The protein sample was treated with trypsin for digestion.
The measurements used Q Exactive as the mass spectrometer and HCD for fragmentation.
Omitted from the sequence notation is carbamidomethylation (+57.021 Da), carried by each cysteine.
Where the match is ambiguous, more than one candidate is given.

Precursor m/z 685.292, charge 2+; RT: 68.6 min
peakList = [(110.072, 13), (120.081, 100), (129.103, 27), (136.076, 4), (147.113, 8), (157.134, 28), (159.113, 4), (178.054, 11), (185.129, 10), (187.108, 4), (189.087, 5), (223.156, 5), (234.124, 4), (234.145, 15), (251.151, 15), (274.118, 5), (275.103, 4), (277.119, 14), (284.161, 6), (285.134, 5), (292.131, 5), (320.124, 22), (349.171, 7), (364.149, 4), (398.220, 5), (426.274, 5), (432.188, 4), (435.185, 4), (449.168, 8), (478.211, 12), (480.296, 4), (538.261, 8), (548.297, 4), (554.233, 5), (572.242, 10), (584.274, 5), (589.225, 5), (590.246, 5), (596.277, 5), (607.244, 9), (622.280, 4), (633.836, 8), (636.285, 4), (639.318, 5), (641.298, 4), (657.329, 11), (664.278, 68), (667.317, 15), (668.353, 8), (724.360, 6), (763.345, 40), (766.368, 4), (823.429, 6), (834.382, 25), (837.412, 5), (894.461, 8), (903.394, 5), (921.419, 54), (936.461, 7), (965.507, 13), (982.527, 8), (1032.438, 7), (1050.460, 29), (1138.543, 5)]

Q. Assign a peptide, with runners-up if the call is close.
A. DGFESAVGEEDSK
Confidence in the match: 0.99

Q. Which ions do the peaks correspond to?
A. 120.081 imm F; 664.278 y(6); 921.419 y(9); 763.345 y(7); 1050.460 y(10); 129.103 y(1)-H2O; 834.382 y(8); 320.124 b(3); 234.145 y(2); 277.119 int(FE); 478.211 y(4); 607.244 b(6); 449.168 b(4); 147.113 y(1); 1032.438 y(10)-H2O; 349.171 y(3); 589.225 b(6)-H2O; 903.394 y(9)-H2O; 292.131 a(3); 435.185 int(FESA); 364.149 int(FES)

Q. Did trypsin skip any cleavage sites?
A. Count: 0.